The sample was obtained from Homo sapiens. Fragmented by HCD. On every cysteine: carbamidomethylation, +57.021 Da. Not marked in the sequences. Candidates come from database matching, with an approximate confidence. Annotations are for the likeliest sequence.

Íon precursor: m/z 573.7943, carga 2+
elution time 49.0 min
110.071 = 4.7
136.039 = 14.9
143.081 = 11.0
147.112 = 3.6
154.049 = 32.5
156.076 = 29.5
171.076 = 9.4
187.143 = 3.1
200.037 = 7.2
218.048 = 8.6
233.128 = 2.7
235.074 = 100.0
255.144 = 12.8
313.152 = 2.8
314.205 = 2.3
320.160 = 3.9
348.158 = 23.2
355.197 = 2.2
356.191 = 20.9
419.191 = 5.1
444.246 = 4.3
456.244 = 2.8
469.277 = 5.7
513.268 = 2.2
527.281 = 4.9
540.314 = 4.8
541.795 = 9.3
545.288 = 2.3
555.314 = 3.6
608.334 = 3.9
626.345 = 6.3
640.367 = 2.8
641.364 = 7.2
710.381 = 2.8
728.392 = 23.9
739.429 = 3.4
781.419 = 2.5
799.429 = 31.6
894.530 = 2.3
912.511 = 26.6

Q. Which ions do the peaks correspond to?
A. 110.071 [imm(H)]; 156.076 [y1]; 171.076 [b2-64]; 235.074 [b2]; 255.144 [y2]; 314.205 [int(ITV)]; 320.160 [a3]; 348.158 [b3]; 355.197 [b4-64]; 356.191 [y3]; 419.191 [b4]; 469.277 [y4]; 540.314 [y5]; 541.795 [p-64^2]; 641.364 [y6]; 710.381 [y7-18]; 728.392 [y7]; 781.419 [y8-18]; 799.429 [y8]; 912.511 [y9]

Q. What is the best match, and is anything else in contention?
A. SM(+15.99)IASTAITVH [99%]

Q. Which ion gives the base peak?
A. m/z 235.074: b2, the first 2 residues (SM), charge 1+.

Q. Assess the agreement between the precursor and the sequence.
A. Theoretical m/z 573.7948; mass error -0.9 ppm.

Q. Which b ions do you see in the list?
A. b2, b3 and b4.